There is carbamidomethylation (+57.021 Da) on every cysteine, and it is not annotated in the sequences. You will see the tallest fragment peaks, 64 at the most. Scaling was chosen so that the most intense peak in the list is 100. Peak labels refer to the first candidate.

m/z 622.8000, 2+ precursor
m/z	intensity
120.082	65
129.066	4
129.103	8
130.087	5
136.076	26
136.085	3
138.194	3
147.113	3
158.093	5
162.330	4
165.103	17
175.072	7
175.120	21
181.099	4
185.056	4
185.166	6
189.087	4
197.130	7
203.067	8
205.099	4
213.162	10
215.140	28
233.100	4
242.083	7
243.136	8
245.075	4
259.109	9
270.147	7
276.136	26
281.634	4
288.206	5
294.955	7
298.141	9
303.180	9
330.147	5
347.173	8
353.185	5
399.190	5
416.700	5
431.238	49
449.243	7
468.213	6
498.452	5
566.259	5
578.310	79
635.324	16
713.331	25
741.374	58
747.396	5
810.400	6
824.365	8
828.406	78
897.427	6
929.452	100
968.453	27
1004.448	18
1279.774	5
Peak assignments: 175.120: y1 | 303.180: y3 | 431.238: y5 | 578.310: y6 | 741.374: y7 | 828.406: y8 | 929.452: y9 | 203.067: b2 | 158.093: y1-NH3 | 810.400: y8-H2O | 185.056: b2-H2O | 298.141: b3-H2O | 399.190: b4-H2O | 175.072: a2 | 129.066: int. GA | 189.087: int. TS | 197.130: int. IT-H2O | 205.099: int. FG | 215.140: int. IT | 276.136: int. FGA | 347.173: int. FGAA | 120.082: Imm-F | 136.076: Imm-Y
Candidates, best first:
* N[Deamidated]SITSYFGAAGR (firm, 99%)
PTMs: deamidation on N1; Mass error: +1.7 ppm; Protein: Metal-response element-binding transcription factor 2 (MTF2, Q9Y483); Protein's organism: Homo sapiens; Precursor neutral mass: 1243.585 Da; Order not shown by the fragments: N1-S2, G8-A9, A10-G11

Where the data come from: The biological source of the sample is Homo sapiens. The protease here was trypsin. Fragmentation used: HCD.